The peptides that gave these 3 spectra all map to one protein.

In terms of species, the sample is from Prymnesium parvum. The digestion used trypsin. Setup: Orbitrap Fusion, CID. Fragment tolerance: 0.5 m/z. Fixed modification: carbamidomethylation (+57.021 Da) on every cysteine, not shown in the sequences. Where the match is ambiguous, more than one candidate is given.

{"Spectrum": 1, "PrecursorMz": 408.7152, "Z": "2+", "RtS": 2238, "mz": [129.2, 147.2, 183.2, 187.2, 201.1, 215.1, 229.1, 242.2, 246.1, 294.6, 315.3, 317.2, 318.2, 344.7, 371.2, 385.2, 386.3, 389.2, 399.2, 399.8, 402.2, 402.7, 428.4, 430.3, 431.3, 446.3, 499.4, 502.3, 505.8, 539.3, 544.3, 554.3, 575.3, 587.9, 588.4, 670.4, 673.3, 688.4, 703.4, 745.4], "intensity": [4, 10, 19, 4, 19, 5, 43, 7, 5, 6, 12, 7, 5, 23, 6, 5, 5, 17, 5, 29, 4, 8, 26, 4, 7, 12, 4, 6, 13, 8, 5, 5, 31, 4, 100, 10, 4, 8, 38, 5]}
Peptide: AGIEMPAK - 0.99
Peak assignments: 575.3 (y5) | 399.8 (precursor-H2O 2+) | 344.7 (y6 2+) | 201.1 (y2-NH3) | 446.3 (y4) | 315.3 (y3) | 147.2 (y1) | 670.4 (b7) | 688.4 (y6) | 242.2 (b3) | 502.3 (b5) | 371.2 (b4) | 745.4 (y7)

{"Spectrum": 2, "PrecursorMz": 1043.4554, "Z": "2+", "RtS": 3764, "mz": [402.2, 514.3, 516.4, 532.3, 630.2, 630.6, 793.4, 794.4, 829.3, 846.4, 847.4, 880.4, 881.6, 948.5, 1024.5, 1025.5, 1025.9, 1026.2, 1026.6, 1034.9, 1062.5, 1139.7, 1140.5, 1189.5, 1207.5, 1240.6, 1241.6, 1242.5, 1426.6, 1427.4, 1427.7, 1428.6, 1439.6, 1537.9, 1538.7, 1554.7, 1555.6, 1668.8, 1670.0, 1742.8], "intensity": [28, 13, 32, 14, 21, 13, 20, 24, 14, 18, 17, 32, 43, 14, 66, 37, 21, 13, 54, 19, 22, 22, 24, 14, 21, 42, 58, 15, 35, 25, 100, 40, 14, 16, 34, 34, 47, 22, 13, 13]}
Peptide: GETMIQGETDGSSYNNGGLR - 0.99
Peak assignments: 1024.5 (y10) | 1240.6 (y12) | 1025.5 (y10 13C) | 1426.6 (y14) | 1554.7 (y15) | 516.4 (y5) | 880.4 (y8) | 402.2 (y4) | 1062.5 (b10) | 1139.7 (y11) | 630.2 (y6) | 793.4 (y7) | 846.4 (b8) | 532.3 (b5) | 1189.5 (b12-NH3) | 1439.6 (b14-NH3) | 829.3 (b8-NH3) | 514.3 (b5-H2O)

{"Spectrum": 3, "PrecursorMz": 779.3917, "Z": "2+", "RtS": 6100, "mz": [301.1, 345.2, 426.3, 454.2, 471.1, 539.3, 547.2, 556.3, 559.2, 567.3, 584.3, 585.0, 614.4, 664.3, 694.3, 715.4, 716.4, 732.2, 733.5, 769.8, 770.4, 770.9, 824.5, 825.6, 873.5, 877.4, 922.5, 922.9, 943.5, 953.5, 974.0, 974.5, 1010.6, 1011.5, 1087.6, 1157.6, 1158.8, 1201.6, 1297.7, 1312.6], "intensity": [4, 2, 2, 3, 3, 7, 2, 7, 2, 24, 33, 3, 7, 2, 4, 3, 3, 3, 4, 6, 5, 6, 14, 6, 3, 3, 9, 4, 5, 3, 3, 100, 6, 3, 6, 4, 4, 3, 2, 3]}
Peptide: GLWNLPSCVDAVAR - 0.99
Peak assignments: 974.5 (y9) | 584.3 (b5) | 567.3 (b5-NH3) | 556.3 (a5) | 1087.6 (y10) | 1010.6 (b9-NH3) | 770.4 (precursor-H2O 2+) | 694.3 (y12 2+) | 877.4 (y8) | 471.1 (b4) | 454.2 (b4-NH3) | 1201.6 (y11) | 1312.6 (b12) | 1011.5 (b9-NH3 13C) | 345.2 (y3) | 664.3 (b6-NH3)

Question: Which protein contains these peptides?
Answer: GS catalytic domain-containing protein (AB1Y20_008876, A0AB34ISR6).

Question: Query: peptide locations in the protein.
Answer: GETMIQGETDGSSYNNGGLR (140-159), GLWNLPSCVDAVAR (564-577), AGIEMPAK (644-651).

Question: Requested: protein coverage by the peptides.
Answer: 42 of its 750 residues (6%).